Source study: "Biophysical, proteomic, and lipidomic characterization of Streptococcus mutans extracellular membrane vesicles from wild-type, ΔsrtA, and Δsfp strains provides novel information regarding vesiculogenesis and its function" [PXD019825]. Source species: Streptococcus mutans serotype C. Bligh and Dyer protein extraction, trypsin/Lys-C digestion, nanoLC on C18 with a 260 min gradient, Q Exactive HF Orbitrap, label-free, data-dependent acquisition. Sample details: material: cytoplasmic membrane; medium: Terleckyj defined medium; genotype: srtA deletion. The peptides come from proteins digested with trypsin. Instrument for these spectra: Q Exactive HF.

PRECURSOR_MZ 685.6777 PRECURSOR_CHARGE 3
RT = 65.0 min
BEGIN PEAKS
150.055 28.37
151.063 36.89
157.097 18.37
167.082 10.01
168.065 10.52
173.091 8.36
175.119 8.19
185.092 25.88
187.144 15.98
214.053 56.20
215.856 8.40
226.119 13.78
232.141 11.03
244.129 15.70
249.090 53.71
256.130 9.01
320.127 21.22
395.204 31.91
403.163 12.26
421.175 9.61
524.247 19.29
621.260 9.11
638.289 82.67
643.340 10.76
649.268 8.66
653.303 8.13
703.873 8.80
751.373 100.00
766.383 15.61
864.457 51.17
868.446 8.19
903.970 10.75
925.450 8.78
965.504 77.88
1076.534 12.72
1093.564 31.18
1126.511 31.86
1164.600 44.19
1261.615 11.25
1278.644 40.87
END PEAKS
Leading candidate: TM(ox)ATIDKNAQTLLNEYGR
Confidence in the match: 99%
Theoretical neutral mass: 2054.0103 Da
Backbone bonds with an ion: 15 of 17
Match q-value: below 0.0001
From protein: Pyruvate kinase (pyk, A0AAX1K3G1)
Protein positions: 355-372
Taxon: Streptococcus mutans
Observed mass: 2054.011 Da
Order not shown by the fragments: T1-M2, I5-D6
Peak labels:
175.119 y1
232.141 y2
395.204 y3
524.247 y4
638.289 y5
751.373 y6
864.457 y7
965.504 y8
1093.564 y9
1164.600 y10
1278.644 y11
703.873 y12++
868.446 y15++
903.970 y16++
249.090 b2
320.127 b3
421.175 b4
621.260 y5-NH3
1076.534 y9-NH3
1261.615 y11-NH3
185.092 b2-CH4SO
256.130 b3-CH4SO
403.163 b4-H2O
173.091 internal-AT
244.129 internal-DK